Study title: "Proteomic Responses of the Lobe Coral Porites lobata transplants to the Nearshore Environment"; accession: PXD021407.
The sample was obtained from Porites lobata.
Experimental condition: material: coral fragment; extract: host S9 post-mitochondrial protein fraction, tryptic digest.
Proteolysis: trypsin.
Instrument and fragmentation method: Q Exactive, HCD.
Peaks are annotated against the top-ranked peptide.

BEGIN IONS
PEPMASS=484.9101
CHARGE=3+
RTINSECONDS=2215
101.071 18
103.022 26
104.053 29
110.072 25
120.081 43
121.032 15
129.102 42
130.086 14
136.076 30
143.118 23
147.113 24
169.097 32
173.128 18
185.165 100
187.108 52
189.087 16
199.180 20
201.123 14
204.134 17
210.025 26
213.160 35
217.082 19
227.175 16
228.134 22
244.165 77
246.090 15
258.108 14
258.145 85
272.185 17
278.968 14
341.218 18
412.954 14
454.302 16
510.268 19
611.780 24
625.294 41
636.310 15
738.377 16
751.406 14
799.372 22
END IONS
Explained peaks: y1 at 147.113, y2 at 244.165, y4 at 510.268, y5 at 625.294, y6 at 738.377, b2 at 213.160, b3 at 341.218, y1-H2O at 129.102, y1-NH3 at 130.086, y10-H2O(2+) at 611.780, a2 at 185.165, imm. Q at 101.071, imm. M at 104.053, imm. H at 110.072
Candidate: IVQEMNLDEHPK
Probability correct: 99%
Also possible: none close
Modifications: none
Monoisotopic mass: 1451.7079 Da
Precursor error: +0.4 ppm
Explained intensity: 44%
Cleavages seen: 7 of 11
Source protein: Phytanoyl-CoA dioxygenase domain-containing protein 1 (PLOB_00028442, A0ABN8NU73)
Protein positions: 42-53
Taxon: Porites lobata
Neutral mass: 1451.708 Da
Residues the ladder does not order: I1-V2, E4-N6, E9-H10